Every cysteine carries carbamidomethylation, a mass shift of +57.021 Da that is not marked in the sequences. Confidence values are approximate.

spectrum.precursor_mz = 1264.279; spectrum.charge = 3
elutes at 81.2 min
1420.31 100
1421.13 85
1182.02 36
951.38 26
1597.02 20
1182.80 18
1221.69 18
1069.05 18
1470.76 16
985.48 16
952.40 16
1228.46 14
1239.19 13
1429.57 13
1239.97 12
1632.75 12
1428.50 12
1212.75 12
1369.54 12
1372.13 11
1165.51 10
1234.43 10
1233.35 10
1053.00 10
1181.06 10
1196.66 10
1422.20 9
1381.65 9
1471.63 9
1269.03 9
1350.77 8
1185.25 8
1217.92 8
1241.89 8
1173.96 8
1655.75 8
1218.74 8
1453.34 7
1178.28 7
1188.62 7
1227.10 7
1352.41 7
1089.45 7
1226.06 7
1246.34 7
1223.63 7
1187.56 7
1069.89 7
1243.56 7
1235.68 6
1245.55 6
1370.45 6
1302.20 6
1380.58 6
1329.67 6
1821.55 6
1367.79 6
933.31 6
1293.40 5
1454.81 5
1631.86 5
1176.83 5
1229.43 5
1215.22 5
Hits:
1) GVSSPVAGPAQPPPWPQPAPWSQ[Deamidated]PAFYDSSEQIASR (50%)
2) GVSSPVAGPAQPPPWPQPAPWSQPAFYDSSEQ[Deamidated]IASR (15%)
3) GVSSPVAGPAQPPPWPQ[Deamidated]PAPWSQPAFYDSSEQIASR (10%)
Too few site-determining ions to place the modification firmly.
Observed mass: 3789.815 Da
Ion assignments, taking the likeliest candidate:
ion	m/z
y13	1470.76
y17++	985.48
y21++	1182.02
y24++ +PPW	1372.13
y25++ +P	1420.31
y29++	1597.02
y30++ +A	1632.75
b11	951.38
b15	1428.50
b21++	1053.00
b11-H2O	933.31
b11 isotope	952.40
b15 isotope	1429.57
y13 isotope	1471.63

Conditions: The proteins were cleaved with trypsin. Fragmentation: CID. Expect fragment mass errors of up to 0.5 m/z.